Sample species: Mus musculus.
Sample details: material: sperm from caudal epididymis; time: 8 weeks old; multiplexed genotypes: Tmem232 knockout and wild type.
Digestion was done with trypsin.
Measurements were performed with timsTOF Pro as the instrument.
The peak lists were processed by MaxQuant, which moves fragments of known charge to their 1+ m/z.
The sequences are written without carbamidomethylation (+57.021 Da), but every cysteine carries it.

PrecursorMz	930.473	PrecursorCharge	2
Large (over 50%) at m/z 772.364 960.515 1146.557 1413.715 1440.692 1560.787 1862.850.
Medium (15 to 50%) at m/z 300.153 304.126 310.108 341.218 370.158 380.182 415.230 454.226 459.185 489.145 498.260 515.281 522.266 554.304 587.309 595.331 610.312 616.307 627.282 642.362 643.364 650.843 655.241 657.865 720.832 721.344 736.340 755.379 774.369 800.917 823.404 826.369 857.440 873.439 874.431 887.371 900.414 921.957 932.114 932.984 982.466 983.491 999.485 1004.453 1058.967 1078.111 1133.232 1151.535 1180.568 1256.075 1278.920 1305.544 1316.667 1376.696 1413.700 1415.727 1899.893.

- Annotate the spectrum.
  y5 515.281; y7 +PC 772.364; y8 +Q 900.414; y9 +V 999.485; y10 +F 1146.557; y12 +AV 1316.667; y13 +P 1413.715; y14 +F 1560.787; b3 +EGI 300.153; b9 960.515; y5-NH3 498.260; y9-NH3 982.466; y16-NH3^2 857.440; parent-NH3^2 921.957; int. GIFP 415.230; int. PAVFVQ 642.362

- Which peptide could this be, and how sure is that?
  1. EGIFPAVFVQPCPAEAK, 99%